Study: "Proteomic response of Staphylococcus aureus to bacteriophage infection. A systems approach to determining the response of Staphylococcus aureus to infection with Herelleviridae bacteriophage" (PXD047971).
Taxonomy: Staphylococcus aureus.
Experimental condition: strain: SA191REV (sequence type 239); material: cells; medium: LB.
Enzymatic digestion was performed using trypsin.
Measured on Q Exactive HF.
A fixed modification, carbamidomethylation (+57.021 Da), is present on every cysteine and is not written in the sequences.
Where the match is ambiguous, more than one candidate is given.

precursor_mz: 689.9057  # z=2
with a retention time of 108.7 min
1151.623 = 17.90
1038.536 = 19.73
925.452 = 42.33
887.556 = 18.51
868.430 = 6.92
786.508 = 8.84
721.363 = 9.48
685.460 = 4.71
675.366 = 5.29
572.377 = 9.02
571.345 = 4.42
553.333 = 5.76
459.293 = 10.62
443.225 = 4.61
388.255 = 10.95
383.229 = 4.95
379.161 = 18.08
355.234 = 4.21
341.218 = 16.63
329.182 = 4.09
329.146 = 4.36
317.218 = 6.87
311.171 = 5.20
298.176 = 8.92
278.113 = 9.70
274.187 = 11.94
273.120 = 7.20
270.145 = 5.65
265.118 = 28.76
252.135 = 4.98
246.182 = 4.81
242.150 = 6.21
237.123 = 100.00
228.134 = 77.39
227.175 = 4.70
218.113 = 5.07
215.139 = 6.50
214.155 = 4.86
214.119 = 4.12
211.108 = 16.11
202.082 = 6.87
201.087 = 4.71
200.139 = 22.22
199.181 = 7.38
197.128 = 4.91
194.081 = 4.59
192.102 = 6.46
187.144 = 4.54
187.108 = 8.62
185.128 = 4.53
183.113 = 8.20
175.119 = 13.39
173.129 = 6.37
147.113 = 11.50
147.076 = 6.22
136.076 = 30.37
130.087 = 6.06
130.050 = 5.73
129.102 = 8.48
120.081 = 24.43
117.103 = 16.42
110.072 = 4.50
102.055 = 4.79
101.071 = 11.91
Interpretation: TYNITTLLAAAVK
Certainty: fairly high, 90%
Modifications: none; Chemical formula: C63H107N15O19; Calculated mass: 1377.7868 Da; Error: +7.3 ppm; Taxon: Staphylococcus aureus; Observed mass: 1377.797 Da; Residues whose order the peaks leave open: T1-Y2
Ions assigned: 237.123 is a2; 136.076 is Y immonium; 265.118 is b2; 887.556 is y9; 379.161 is b3; 147.113 is y1; 388.255 is y4; 459.293 is y5; 572.377 is y6; 786.508 is y8; 129.102 is y1-H2O; 317.218 is y3; 242.150 is internal-AAV; 130.087 is y1-NH3; 311.171 is internal-NIT-H2O; 246.182 is y2; 685.460 is y7; 214.119 is internal-AAA; 329.182 is internal-NIT